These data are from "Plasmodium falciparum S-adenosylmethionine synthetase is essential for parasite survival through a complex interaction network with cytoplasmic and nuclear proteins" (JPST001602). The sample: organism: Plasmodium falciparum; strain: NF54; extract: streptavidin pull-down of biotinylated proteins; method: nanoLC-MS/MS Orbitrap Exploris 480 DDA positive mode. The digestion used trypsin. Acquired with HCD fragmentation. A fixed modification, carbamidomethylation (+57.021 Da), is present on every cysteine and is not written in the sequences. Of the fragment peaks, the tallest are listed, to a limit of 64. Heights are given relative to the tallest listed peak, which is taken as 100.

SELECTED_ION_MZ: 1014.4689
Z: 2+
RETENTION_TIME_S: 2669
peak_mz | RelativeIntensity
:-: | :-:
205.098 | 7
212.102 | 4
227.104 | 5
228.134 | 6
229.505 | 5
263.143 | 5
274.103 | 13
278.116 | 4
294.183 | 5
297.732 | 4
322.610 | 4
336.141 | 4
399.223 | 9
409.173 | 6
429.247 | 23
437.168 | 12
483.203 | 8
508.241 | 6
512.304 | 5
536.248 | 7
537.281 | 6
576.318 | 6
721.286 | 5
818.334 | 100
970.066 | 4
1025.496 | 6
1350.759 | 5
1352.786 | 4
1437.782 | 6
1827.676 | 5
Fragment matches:
205.098  y1
274.103  b3
336.141  y2
399.223  internal PSTL
409.173  a4
437.168  b4
483.203  internal PPAGC
721.286  y6
818.334  y7
Peptide call: SADYVYPSTLLPPAGCMW - 90%
PTMs: only the fixed ones; Monoisotopic mass: 2026.9169 Da; Precursor error: +3.1 ppm; Intensity explained: 57%; Bond coverage: 6 of 17; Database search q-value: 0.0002; Peptide ends: one end was not made by the enzyme